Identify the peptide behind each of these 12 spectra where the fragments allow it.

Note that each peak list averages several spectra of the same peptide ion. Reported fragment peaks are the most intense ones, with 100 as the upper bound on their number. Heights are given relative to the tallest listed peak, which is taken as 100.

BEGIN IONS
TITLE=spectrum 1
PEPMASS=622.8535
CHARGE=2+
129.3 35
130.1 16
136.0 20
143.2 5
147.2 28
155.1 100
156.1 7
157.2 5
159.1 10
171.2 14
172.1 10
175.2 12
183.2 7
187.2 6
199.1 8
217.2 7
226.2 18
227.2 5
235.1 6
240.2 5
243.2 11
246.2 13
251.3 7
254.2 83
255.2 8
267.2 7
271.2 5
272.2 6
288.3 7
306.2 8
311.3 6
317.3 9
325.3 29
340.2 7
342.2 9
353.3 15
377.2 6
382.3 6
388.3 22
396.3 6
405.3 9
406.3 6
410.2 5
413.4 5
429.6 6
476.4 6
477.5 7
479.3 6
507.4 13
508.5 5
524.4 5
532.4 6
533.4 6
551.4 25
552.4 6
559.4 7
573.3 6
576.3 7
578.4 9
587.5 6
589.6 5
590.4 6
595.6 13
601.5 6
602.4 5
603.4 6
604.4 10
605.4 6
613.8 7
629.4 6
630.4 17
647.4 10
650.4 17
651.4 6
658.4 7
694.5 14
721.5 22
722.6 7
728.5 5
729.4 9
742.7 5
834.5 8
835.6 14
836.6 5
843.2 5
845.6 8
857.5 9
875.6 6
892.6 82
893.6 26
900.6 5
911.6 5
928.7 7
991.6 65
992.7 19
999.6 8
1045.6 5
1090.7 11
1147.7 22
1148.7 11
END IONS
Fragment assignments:
147.2 → y1
246.2 → y2
317.3 → y3
388.3 → y4
551.4 → y5
650.4 → y6
721.5 → y7
835.6 → y8
892.6 → y9
991.6 → y10
1090.7 → y11
1147.7 → y12
155.1 → b2
254.2 → b3
353.3 → b4
410.2 → b5
524.4 → b6
694.5 → b8
857.5 → b9
999.6 → b11
129.3 → y1-18
507.4 → b6-17
578.4 → b7-17
911.6 → b10-17
226.2 → a3
325.3 → a4
382.3 → a5
900.6 → a10
136.0 → immonium Y
508.5 → b6-17 iso1
552.4 → y5 iso1
651.4 → y6 iso1
722.6 → y7 iso1
836.6 → y8 iso1
893.6 → y9 iso1
992.7 → y10 iso1
1148.7 → y12 iso1
Proposed sequence: PGVVGNAVYAAVK, very high, 99%
PTMs: none
Monoisotopic mass: 1243.6925 Da

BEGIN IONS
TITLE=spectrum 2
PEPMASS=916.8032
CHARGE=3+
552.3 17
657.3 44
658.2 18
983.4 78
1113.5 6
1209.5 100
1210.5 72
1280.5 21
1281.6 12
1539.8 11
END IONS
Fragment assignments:
657.3 → y5
983.4 → y8
1209.5 → y10
1280.5 → y11
1539.8 → b15
658.2 → y5 iso1
1210.5 → y10 iso1
1281.6 → y11 iso1
Proposed sequence: PVPKPQTPPPAETQAPEPQTPEQQR, low, 60%

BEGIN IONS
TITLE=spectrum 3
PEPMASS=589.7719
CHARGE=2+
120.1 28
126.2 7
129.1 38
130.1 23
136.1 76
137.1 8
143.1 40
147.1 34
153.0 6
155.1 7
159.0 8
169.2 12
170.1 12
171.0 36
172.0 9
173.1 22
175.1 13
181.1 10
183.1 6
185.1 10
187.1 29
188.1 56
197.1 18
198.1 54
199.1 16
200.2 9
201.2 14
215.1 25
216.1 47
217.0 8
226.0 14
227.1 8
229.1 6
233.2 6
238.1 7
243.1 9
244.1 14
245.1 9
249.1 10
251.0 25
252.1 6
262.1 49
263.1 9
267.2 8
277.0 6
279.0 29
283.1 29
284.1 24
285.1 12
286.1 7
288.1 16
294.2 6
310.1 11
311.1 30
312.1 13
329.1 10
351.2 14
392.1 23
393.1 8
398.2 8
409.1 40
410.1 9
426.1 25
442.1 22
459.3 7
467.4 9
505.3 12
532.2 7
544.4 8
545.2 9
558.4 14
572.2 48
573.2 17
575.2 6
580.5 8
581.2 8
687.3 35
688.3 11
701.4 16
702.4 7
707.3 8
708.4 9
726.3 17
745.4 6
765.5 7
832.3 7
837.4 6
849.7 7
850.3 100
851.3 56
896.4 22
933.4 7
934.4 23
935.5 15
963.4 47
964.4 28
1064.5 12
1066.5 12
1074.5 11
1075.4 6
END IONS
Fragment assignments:
147.1 → y1
262.1 → y2
409.1 → y3
572.2 → y4
687.3 → y5
850.3 → y6
963.4 → y7
1064.5 → y8
216.1 → b2
329.1 → b3
129.1 → y1-18
244.1 → y2-18
832.3 → y6-18
198.1 → b2-18
311.1 → b3-18
188.1 → a2
120.1 → immonium F
136.1 → immonium Y
410.1 → y3 iso1
573.2 → y4 iso1
688.3 → y5 iso1
851.3 → y6 iso1
964.4 → y7 iso1
Proposed sequence: NTIYDYFDK, very high, 99%
PTMs: none
Monoisotopic mass: 1177.5292 Da

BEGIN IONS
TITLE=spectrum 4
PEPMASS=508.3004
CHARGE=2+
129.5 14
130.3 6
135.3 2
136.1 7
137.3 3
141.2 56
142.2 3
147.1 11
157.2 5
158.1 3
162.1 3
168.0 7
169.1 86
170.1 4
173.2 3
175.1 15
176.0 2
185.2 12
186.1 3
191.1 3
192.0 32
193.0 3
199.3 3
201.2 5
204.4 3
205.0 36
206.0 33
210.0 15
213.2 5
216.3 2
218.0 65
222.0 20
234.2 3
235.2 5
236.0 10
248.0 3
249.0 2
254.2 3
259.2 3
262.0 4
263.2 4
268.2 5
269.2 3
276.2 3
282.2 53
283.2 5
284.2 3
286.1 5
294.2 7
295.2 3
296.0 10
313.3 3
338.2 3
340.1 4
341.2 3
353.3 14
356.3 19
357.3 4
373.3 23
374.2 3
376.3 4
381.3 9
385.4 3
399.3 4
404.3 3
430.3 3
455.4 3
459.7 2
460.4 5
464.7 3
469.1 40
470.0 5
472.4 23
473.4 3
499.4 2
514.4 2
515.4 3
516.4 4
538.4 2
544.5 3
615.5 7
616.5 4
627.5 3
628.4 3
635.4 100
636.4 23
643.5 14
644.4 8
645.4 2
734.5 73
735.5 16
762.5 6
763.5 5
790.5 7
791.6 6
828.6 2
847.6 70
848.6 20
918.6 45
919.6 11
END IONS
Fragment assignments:
175.1 → y1
276.2 → y2
373.3 → y3
472.4 → y4
635.4 → y5
734.5 → y6
847.6 → y7
918.6 → y8
169.1 → b2
282.2 → b3
381.3 → b4
643.5 → b6
157.2 → y1-18
259.2 → y2-17
356.3 → y3-17
455.4 → y4-17
141.2 → a2
254.2 → a3
353.3 → a4
136.1 → immonium Y
357.3 → y3-17 iso1
374.2 → y3 iso1
473.4 → y4 iso1
636.4 → y5 iso1
735.5 → y6 iso1
848.6 → y7 iso1
919.6 → y8 iso1
Proposed sequence: PALVYVPTR, very high, 99%
PTMs: none
Monoisotopic mass: 1014.5862 Da

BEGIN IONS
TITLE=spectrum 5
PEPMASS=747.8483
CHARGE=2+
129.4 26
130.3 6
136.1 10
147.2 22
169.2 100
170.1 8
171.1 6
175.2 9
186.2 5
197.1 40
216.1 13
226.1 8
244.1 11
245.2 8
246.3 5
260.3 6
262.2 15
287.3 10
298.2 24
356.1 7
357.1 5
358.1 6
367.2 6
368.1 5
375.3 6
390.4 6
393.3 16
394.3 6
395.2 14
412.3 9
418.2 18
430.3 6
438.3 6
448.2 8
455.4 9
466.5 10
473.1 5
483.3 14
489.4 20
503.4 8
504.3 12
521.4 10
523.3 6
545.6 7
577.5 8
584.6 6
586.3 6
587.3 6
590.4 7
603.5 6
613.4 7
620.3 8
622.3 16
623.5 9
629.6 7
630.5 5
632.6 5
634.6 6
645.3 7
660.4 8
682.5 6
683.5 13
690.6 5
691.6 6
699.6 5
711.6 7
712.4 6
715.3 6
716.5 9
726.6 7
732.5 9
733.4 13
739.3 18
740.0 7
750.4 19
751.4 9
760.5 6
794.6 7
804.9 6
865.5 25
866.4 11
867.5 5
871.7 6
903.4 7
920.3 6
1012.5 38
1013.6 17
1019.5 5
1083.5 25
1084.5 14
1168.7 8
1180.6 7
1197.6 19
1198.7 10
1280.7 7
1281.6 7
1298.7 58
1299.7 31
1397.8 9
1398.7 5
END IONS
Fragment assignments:
147.2 → y1
262.2 → y2
393.3 → y3
521.4 → y4
622.3 → y5
750.4 → y6
865.5 → y7
1012.5 → y8
1083.5 → y9
1197.6 → y10
1298.7 → y11
1397.8 → y12
699.6 → y12^2+
197.1 → b2
298.2 → b3
412.3 → b4
483.3 → b5
244.1 → y2-18
375.3 → y3-18
504.3 → y4-17
732.5 → y6-18
733.4 → y6-17
1180.6 → y10-17
1281.6 → y11-17
395.2 → b4-17
613.4 → b6-17
169.2 → a2
455.4 → a5
751.4 → y6 iso1
866.4 → y7 iso1
1013.6 → y8 iso1
1084.5 → y9 iso1
1198.7 → y10 iso1
1299.7 → y11 iso1
1398.7 → y12 iso1
Proposed sequence: PVTNAFDQTQMDK, very high, 99%
PTMs: none
Monoisotopic mass: 1493.6820 Da

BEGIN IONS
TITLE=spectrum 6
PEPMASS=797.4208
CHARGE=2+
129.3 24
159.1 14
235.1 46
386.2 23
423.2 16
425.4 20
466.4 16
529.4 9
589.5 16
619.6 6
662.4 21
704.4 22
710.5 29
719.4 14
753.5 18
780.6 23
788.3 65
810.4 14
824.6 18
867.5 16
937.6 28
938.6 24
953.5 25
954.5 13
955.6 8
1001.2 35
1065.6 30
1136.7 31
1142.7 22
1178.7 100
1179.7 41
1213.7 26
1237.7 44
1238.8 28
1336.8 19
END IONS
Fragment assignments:
425.4 → y3
710.5 → y6
937.6 → y8
1065.6 → y9
1136.7 → y10
1237.7 → y11
619.6 → y11^2+
1336.8 → y12
529.4 → b5
753.5 → b7-18
867.5 → b8-17
788.3 → parent-18^2+
1238.8 → y11 iso1
Proposed sequence: QEVTAQNLADVIHR, very high, 99%
PTMs: none
Monoisotopic mass: 1592.8271 Da

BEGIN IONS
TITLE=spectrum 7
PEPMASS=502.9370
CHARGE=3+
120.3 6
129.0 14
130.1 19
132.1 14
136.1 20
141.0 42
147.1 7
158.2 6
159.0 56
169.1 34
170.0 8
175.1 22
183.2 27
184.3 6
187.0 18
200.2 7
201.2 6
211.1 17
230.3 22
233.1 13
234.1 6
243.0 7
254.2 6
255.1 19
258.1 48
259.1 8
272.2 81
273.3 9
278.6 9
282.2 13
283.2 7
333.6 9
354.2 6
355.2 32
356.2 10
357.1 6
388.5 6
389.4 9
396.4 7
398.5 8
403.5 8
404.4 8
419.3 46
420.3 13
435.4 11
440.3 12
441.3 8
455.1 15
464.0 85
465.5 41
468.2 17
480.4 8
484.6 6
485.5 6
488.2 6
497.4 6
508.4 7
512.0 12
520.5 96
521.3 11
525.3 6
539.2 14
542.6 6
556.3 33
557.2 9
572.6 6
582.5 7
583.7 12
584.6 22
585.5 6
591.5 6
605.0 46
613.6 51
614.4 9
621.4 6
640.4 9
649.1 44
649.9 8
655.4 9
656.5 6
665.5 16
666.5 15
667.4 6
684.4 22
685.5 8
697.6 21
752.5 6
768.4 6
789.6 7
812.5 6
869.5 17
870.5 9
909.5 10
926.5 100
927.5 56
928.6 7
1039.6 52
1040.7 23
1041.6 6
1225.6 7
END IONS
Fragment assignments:
175.1 → y1
272.2 → y2
419.3 → y3
556.3 → y4
278.6 → y4^2+
684.4 → y5
812.5 → y6
869.5 → y7
435.4 → y7^2+
926.5 → y8
464.0 → y8^2+
1039.6 → y9
520.5 → y9^2+
1225.6 → y10
613.6 → y10^2+
649.1 → y11^2+
697.6 → y12^2+
465.5 → y12^3+
211.1 → b2
282.2 → b3
468.2 → b4
158.2 → y1-17
255.1 → y2-17
183.2 → a2
440.3 → a4
159.0 → immonium W
420.3 → y3 iso1
557.2 → y4 iso1
685.5 → y5 iso1
870.5 → y7 iso1
927.5 → y8 iso1
1040.7 → y9 iso1
Proposed sequence: LPAWLGGQQHFPR, very high, 99%
PTMs: none
Monoisotopic mass: 1505.7892 Da

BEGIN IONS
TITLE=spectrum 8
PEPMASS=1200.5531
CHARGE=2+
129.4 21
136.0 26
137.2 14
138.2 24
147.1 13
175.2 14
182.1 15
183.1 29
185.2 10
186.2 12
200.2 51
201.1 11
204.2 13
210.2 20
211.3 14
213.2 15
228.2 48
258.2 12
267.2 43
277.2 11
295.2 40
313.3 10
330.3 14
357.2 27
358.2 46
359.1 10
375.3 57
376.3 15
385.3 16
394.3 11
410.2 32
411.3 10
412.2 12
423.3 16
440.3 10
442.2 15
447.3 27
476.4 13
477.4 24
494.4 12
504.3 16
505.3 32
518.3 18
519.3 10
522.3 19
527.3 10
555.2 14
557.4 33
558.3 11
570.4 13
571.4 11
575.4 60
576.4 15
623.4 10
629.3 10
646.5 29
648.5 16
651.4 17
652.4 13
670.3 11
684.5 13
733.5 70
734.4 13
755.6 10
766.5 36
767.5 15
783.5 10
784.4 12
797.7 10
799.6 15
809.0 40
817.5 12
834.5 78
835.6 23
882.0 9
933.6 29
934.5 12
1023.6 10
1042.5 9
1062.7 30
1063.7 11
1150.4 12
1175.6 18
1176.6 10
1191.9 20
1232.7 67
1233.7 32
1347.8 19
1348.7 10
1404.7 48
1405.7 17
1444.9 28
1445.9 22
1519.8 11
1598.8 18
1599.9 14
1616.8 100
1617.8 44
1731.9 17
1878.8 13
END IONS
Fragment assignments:
147.1 → y1
447.3 → y4
518.3 → y5
575.4 → y6
646.5 → y7
733.5 → y8
834.5 → y9
933.6 → y10
1062.7 → y11
1175.6 → y12
1232.7 → y13
1347.8 → y14
1404.7 → y15
1519.8 → y16
1616.8 → y17
809.0 → y17^2+
1731.9 → y18
1878.8 → y19
228.2 → b2
375.3 → b3
522.3 → b4
784.4 → b6
258.2 → y2-18
557.4 → y6-18
629.3 → y7-17
817.5 → y9-17
1598.8 → y17-18
210.2 → b2-18
357.2 → b3-18
358.2 → b3-17
504.3 → b4-18
505.3 → b4-17
651.4 → b5-18
766.5 → b6-18
200.2 → a2
494.4 → a4
1191.9 → parent-18^2+
359.1 → b3-17 iso1
376.3 → b3 iso1
576.4 → y6 iso1
734.4 → y8 iso1
835.6 → y9 iso1
934.5 → y10 iso1
1063.7 → y11 iso1
1176.6 → y12 iso1
1233.7 → y13 iso1
1348.7 → y14 iso1
1405.7 → y15 iso1
1599.9 → y17-18 iso1
1617.8 → y17 iso1
Proposed sequence: QVFFFDPDGN[Deamidated]GLEVTSAGAGNEK, very high, 99%
PTMs: deamidation on N10
Monoisotopic mass: 2399.0917 Da

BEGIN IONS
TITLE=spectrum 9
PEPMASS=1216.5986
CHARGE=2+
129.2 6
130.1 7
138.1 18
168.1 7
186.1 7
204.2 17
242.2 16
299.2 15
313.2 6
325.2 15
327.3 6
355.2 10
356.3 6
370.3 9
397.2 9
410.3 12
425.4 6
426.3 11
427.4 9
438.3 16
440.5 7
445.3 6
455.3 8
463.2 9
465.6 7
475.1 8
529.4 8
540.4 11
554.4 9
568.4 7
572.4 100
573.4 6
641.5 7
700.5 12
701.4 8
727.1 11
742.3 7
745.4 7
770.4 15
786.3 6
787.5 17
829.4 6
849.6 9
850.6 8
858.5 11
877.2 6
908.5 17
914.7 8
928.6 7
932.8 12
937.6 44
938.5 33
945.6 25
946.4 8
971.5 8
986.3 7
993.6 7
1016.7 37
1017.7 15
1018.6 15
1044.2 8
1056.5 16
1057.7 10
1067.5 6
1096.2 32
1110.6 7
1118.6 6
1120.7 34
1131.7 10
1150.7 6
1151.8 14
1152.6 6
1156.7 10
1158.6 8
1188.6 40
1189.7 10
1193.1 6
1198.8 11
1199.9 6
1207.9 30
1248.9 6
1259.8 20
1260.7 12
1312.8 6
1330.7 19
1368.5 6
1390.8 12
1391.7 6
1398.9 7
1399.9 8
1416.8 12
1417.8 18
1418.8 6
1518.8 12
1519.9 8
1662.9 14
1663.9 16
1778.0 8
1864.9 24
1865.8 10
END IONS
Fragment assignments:
572.4 → y5
700.5 → y6
787.5 → y7
858.5 → y8
945.6 → y9
1016.7 → y10
1131.7 → y11
1188.6 → y12
1259.8 → y13
1330.7 → y14
1417.8 → y15
1518.8 → y16
1662.9 → y18
1778.0 → y19
1864.9 → y20
1067.5 → y23^2+
1096.2 → y24^2+
242.2 → b2
299.2 → b3
455.3 → b5
568.4 → b6
770.4 → b8
914.7 → b10
1416.8 → b16
129.2 → y1-18
130.1 → y1-17
554.4 → y5-18
928.6 → y9-17
1312.8 → y14-18
438.3 → b5-17
370.3 → a4
540.4 → a6
742.3 → a8
1207.9 → parent-18^2+
573.4 → y5 iso1
946.4 → y9 iso1
1017.7 → y10 iso1
1189.7 → y12 iso1
1260.7 → y13 iso1
1418.8 → y15 iso1
1519.9 → y16 iso1
1663.9 → y18 iso1
1865.8 → y20 iso1
Proposed sequence: LQGVGISDGSTSAAGDASASKPQEAK, very high, 99%
PTMs: none
Monoisotopic mass: 2431.1827 Da

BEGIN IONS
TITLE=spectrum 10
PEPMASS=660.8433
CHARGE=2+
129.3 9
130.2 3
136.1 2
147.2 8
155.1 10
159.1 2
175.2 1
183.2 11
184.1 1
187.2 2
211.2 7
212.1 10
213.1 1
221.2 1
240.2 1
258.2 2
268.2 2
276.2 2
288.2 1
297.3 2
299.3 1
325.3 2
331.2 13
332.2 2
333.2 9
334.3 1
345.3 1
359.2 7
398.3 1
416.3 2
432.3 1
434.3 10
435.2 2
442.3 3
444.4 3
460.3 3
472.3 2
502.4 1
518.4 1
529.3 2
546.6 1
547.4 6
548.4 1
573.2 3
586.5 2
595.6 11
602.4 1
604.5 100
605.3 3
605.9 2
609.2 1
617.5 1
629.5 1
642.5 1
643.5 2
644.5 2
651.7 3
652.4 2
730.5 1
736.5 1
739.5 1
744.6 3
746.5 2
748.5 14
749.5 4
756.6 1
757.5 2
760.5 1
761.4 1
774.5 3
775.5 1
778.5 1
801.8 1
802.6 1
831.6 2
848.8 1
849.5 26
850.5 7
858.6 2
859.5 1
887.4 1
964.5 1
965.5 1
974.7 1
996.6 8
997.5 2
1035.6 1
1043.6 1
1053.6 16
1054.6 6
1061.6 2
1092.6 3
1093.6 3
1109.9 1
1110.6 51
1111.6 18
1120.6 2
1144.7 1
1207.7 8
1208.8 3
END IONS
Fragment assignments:
147.2 → y1
333.2 → y3
434.3 → y4
547.4 → y5
331.2 → y6^2+
748.5 → y7
849.5 → y8
996.6 → y9
1053.6 → y10
1110.6 → y11
1207.7 → y12
604.5 → y12^2+
211.2 → b2
268.2 → b3
325.3 → b4
472.3 → b5
774.5 → b8
129.3 → y1-18
258.2 → y2-18
529.3 → y5-18
643.5 → y6-18
1092.6 → y11-18
595.6 → y12-18^2+
183.2 → a2
444.4 → a5
435.2 → y4 iso1
548.4 → y5 iso1
749.5 → y7 iso1
775.5 → b8 iso1
850.5 → y8 iso1
997.5 → y9 iso1
1054.6 → y10 iso1
1111.6 → y11 iso1
1208.8 → y12 iso1
Proposed sequence: LPGGFTSNLTGEK, very high, 99%
PTMs: none
Monoisotopic mass: 1319.6721 Da

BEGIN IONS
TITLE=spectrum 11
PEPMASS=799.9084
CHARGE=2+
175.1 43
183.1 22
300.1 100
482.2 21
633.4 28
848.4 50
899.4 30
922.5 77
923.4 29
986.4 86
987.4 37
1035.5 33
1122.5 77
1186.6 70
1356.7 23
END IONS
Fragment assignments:
175.1 → y1
899.4 → y7
986.4 → y8
1186.6 → y10
1356.7 → y12
300.1 → b3
482.2 → b5-18
987.4 → y8 iso1
Proposed sequence: LEGLSLSSDM[Oxidation]VYIR, high, 90%
PTMs: oxidation on M10
Monoisotopic mass: 1597.8022 Da

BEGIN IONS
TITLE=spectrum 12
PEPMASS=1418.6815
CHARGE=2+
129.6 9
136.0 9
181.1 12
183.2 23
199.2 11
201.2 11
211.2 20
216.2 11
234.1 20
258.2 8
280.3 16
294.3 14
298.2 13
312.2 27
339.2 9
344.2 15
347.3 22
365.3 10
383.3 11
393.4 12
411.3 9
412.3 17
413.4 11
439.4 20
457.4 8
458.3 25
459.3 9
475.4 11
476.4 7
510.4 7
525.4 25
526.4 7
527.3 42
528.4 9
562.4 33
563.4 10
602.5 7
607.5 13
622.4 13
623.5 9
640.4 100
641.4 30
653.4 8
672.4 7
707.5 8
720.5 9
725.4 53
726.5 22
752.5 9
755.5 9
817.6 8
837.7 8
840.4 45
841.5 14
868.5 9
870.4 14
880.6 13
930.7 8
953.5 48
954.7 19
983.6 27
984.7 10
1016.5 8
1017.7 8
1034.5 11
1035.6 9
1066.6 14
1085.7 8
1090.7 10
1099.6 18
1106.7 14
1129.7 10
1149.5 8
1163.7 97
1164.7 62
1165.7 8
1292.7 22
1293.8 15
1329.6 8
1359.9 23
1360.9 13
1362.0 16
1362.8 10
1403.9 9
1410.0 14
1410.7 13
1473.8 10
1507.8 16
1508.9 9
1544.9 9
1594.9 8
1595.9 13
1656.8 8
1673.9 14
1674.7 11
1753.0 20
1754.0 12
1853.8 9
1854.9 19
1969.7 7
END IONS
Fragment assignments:
234.1 → y2
347.3 → y3
475.4 → y4
562.4 → y5
725.4 → y6
840.4 → y7
953.5 → y8
1066.6 → y9
1163.7 → y10
1292.7 → y11
1507.8 → y13
1594.9 → y14
1753.0 → y16
1853.8 → y17
211.2 → b2
312.2 → b3
411.3 → b4
525.4 → b5
640.4 → b6
868.5 → b8
983.6 → b9
1329.6 → b13
1544.9 → b15
1673.9 → b16
216.2 → y2-18
457.4 → y4-18
458.3 → y4-17
707.5 → y6-18
294.3 → b3-18
393.4 → b4-18
622.4 → b6-18
720.5 → b7-17
1656.8 → b16-17
183.2 → a2
383.3 → a4
136.0 → immonium Y
459.3 → y4-17 iso1
526.4 → b5 iso1
563.4 → y5 iso1
641.4 → b6 iso1
726.5 → y6 iso1
841.5 → y7 iso1
954.7 → y8 iso1
984.7 → b9 iso1
1164.7 → y10 iso1
1293.8 → y11 iso1
1508.9 → y13 iso1
1674.7 → b16 iso1
1754.0 → y16 iso1
Proposed sequence: LPTVNDPMDTGTSSQEPILDYSQLSK, very high, 99%
PTMs: none
Monoisotopic mass: 2835.3484 Da

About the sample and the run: Species of origin: Zea mays. MS/MS fragmentation: HCD. Fragment tolerance: 0.5 m/z.